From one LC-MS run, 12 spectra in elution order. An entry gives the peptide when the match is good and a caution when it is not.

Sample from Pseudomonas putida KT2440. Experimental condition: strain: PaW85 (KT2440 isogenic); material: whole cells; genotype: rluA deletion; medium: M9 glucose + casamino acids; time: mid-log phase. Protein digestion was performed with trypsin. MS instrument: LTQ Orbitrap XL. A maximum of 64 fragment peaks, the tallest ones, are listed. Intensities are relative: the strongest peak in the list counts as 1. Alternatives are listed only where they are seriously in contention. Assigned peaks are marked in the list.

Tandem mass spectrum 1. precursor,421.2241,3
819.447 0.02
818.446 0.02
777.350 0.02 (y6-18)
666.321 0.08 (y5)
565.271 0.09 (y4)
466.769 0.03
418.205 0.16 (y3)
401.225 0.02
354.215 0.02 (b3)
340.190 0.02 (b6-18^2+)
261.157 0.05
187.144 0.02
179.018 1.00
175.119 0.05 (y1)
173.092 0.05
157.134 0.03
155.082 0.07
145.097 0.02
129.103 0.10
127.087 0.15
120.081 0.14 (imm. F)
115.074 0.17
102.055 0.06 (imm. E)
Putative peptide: KQPLETFNER
Probability: 0.99

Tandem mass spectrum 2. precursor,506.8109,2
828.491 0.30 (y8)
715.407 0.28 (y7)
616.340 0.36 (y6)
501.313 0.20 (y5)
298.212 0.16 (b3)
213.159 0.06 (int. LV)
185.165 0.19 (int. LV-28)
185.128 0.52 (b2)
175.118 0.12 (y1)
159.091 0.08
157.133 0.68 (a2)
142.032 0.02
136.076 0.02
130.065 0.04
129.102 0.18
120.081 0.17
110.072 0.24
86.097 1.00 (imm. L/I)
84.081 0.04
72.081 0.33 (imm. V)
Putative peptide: AILVDGLGVR
Probability: 0.99

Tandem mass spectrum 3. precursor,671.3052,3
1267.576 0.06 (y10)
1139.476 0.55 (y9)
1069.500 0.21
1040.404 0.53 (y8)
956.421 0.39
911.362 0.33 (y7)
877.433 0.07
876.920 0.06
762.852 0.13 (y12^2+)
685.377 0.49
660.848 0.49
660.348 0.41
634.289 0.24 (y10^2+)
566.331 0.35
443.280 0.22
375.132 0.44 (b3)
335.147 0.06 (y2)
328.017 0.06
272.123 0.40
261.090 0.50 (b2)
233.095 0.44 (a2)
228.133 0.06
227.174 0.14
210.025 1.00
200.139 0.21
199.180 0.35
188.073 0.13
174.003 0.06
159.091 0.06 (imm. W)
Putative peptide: MENIAWKVEGDQFEC[Carbamidomethyl]R
Probability: 0.99

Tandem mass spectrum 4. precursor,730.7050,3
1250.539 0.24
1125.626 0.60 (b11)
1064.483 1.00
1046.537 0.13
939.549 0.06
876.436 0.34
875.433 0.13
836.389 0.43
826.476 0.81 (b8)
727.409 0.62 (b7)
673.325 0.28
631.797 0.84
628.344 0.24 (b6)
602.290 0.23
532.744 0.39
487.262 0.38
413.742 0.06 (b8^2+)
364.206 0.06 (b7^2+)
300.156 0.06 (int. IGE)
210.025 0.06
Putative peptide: RAGTIEVVIGEPM[Oxidation]YANGSGPR
Probability: 0.90

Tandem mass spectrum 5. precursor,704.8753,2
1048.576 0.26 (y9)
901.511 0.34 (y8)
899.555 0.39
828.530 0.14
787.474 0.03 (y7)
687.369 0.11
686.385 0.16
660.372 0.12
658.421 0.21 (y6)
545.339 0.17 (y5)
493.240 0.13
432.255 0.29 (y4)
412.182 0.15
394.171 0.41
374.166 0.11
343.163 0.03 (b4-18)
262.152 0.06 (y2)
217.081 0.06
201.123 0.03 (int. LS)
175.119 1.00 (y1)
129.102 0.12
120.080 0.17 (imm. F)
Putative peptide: GTTTFNELLGLSR
Probability: 0.99

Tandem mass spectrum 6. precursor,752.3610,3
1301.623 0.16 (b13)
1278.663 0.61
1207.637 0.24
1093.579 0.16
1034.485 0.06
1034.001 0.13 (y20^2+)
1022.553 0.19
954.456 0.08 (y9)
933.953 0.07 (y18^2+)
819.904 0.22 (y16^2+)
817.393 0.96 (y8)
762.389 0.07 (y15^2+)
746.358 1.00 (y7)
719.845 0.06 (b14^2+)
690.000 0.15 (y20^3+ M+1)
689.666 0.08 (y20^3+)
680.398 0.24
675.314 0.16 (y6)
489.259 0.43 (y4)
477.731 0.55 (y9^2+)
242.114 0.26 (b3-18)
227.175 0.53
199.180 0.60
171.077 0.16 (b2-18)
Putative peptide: STAEDIDKALDAAHAAADAWGR
Probability: 0.90
Likely interfering peptide: LLANADNIFSVISK/2 at m/z 752.92, with 227.175 is b2, 680.398 is y6, 1022.553 is y9, 1207.637 is y11, 1278.663 is y12

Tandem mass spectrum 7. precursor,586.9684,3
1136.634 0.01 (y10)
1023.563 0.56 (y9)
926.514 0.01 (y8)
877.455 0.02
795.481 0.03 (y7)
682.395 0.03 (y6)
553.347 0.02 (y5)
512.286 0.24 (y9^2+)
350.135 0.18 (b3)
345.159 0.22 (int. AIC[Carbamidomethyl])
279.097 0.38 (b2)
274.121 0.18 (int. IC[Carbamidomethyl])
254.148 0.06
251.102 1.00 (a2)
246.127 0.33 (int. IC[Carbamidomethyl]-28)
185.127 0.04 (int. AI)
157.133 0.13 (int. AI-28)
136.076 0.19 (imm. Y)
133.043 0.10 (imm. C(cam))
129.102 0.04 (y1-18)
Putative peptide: DYAIC[Carbamidomethyl]LPMLEHLGVK
Probability: 0.99

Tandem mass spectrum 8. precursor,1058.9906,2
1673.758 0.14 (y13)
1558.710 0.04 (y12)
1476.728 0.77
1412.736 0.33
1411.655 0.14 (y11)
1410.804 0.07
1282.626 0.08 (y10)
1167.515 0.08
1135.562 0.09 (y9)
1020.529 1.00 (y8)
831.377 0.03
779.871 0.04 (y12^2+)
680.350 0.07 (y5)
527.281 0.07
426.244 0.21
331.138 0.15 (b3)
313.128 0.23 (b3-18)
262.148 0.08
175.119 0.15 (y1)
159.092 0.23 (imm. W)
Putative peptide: GSWLDFEFDPKDC[Carbamidomethyl]VFVR
Probability: 0.99

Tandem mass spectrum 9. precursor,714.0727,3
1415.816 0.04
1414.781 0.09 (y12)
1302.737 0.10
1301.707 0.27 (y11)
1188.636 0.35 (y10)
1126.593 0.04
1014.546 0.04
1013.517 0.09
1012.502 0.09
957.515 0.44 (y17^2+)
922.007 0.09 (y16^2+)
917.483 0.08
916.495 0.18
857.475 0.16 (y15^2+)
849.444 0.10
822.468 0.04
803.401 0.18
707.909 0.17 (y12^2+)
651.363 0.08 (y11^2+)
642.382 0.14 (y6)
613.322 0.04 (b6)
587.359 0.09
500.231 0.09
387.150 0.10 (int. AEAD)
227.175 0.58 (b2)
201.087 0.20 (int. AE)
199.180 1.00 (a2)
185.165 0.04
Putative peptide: LLAEADILIENFRPGVLEK
Probability: 0.90

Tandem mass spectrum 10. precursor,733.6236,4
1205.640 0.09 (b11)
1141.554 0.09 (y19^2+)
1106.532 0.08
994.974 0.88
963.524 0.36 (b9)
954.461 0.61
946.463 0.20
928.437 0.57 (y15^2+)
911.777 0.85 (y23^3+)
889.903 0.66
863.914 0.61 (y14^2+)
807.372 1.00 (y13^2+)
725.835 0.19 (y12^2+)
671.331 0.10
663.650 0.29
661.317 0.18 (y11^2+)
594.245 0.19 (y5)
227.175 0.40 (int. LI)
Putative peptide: VVSLNHAELIELYEIRESLEGMAC[Carbamidomethyl]R
Probability: 0.45
Other possibilities: VVSLNHAELLELYEIRESLEGMAC[Carbamidomethyl]R 0.45

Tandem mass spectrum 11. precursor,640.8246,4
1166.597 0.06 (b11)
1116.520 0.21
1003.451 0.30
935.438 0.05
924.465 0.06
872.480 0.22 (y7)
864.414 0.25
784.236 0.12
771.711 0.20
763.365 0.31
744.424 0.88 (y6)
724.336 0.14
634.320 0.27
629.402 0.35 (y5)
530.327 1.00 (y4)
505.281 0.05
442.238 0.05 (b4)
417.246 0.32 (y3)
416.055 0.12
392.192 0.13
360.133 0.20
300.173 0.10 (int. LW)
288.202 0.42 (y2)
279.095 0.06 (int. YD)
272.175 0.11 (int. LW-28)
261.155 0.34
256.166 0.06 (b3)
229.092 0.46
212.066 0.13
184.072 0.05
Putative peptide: AALWLDGREPGLYDMQDVLELR
Probability: 0.90

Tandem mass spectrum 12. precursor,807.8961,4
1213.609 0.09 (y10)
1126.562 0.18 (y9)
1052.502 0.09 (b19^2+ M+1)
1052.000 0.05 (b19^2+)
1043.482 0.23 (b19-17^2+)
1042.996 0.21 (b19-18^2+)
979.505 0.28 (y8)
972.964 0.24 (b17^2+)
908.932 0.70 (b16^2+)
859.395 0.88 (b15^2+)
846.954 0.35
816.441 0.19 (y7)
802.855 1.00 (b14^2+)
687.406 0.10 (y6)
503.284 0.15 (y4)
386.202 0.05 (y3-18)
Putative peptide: [Gln->pyro-Glu]-QRFEADARQEAFGDLVQASFYEAIVEQK
Probability: 0.90